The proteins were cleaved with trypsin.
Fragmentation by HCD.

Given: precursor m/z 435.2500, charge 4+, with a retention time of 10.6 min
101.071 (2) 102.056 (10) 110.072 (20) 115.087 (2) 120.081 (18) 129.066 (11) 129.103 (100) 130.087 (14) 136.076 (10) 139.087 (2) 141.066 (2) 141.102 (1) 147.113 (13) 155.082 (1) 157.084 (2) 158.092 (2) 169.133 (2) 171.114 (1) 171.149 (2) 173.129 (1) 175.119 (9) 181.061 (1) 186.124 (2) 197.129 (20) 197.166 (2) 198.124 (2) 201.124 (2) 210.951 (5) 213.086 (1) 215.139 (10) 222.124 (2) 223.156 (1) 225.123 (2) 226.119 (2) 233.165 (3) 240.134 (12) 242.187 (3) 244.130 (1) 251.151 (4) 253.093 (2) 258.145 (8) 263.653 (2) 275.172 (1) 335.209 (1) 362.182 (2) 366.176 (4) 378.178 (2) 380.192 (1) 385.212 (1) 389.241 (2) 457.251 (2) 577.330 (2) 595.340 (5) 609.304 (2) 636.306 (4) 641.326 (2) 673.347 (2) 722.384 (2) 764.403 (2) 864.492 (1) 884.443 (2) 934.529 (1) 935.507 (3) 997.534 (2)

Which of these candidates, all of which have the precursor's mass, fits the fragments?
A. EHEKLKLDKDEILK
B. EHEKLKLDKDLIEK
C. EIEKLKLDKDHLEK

It's C: EIEKLKLDKDHLEK. b and y ions matched in the spectrum: 1 for A, 2 for B and 7 for C.

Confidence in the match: 0.99
Interpreted peaks:
102.056 → a1
110.072 → imm. H
129.103 → y1-H2O
130.087 → y1-NH3
147.113 → y1
215.139 → a2
225.123 → b2-H2O
258.145 → y2-H2O
263.653 → y4^2
362.182 → internal HLE-H2O
366.176 → internal DHL
380.192 → internal HLE
385.212 → y6^2
389.241 → y3
595.340 → b5-H2O
641.326 → y5
884.443 → y7
997.534 → y8